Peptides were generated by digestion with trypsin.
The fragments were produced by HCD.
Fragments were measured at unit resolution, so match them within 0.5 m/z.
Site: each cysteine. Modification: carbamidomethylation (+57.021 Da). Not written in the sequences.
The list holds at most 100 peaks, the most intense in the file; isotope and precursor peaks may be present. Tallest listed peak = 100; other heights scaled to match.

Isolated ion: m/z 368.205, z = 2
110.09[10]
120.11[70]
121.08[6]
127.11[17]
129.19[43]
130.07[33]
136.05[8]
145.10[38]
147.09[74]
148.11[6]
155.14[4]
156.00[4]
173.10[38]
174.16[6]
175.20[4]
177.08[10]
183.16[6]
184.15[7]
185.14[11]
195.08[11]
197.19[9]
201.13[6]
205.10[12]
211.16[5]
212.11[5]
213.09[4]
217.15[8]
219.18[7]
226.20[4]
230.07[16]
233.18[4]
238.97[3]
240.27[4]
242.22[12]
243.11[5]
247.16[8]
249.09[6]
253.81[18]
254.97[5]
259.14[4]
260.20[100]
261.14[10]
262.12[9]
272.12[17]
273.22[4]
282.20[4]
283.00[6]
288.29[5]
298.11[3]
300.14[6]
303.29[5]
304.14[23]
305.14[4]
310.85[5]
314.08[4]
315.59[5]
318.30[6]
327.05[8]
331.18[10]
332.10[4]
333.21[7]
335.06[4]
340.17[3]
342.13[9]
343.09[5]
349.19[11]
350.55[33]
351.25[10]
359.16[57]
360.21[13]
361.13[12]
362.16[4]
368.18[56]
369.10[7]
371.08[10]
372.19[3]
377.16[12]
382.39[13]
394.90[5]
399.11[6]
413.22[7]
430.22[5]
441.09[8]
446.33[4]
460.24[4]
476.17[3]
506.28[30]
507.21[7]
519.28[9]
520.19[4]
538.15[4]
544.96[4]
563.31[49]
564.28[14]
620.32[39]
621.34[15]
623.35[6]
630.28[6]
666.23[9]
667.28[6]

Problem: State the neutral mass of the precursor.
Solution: The calculation (m/z − 1.00728) × 2 returns 734.395 Da.

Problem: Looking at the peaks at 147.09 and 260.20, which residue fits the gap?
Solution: The gap equals 113.11 and corresponds to leucine or isoleucine (L/I), which has a residue mass of 113.08.

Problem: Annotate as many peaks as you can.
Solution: 147.09: y(1)+, 260.20: y(2)+, 506.28: y(4)+, 253.81: y(4)++, 563.31: y(5)+, 620.32: y(6)+, 173.10: b(2)+, 230.07: b(3)+, 377.16: b(4)+, 476.17: b(5)+, 242.22: y(2)-H2O+, 145.10: a(2)+, 120.11: immonium F, 507.21: y(4)+ 13C, 564.28: y(5)+ 13C, 621.34: y(6)+ 13C

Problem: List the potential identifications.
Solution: DGGFVLK
P(correct): 99%

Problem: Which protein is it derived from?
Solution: Obscurin-like protein 1 (Obsl1, D3YYU8), residues 299 to 305.